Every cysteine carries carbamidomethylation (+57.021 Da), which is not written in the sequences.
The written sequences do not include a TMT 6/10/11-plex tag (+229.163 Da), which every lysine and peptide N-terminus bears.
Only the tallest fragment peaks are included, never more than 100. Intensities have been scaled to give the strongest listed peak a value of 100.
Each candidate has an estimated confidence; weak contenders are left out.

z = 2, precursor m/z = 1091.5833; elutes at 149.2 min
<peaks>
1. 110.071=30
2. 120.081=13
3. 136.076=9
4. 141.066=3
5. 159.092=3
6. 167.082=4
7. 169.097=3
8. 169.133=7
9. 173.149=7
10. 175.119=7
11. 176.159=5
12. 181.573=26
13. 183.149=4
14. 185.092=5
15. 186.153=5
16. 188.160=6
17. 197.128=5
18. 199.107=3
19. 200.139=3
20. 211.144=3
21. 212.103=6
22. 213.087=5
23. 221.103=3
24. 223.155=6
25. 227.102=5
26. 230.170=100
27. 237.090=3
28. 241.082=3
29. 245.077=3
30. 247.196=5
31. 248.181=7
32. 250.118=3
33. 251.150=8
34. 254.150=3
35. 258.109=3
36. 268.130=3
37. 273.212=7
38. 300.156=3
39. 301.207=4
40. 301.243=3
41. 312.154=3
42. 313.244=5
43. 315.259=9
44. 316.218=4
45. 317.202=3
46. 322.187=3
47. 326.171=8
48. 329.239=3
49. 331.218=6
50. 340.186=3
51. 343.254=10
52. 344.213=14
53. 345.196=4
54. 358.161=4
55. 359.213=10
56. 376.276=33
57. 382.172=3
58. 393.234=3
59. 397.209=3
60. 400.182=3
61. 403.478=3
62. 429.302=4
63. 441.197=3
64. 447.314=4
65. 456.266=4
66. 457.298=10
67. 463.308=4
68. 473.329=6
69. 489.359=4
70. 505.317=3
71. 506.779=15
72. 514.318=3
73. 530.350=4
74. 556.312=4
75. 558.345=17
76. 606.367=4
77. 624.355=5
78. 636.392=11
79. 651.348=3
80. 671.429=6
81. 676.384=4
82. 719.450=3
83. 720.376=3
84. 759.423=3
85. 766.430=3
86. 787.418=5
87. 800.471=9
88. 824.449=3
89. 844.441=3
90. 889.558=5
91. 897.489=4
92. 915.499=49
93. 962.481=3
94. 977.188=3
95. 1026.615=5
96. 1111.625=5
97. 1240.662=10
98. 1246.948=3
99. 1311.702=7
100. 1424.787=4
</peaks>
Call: NLTIEDPVEALHLGTLM[Oxidation]A (confidence 0.98)
Calculated mass: 2181.1554 Da
Precursor error: -1.5 ppm
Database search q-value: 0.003
Protein's organism: Mus musculus
Neutral mass: 2181.152 Da
Cleavage: one end was not made by the enzyme
Fragment assignments: 230.170 [whole tag], 915.499 [b6], 110.071 [H immonium], 558.345 [b3], 344.213 [b1], 457.298 [b2], 1240.662 [b9], 800.471 [b5], 326.171 [internal-PVE], 1311.702 [b10], 671.429 [b4], 1111.625 [b8], 429.302 [a2], 897.489 [b6-18], 316.218 [a1], 1424.787 [b11], 358.161 [internal-IED], 530.350 [a3], 312.154 [internal-DPV], 397.209 [internal-PVEA], 237.090 [y2], 322.187 [internal-ALH], 441.197 [internal-EDPV], 300.156 [internal-VEA]

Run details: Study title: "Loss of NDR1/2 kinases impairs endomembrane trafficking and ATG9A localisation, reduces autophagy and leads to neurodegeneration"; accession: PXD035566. This one is from Mus musculus. Enzymatic digestion was performed using trypsin. The spectra come from Orbitrap Eclipse, and fragmentation was by HCD.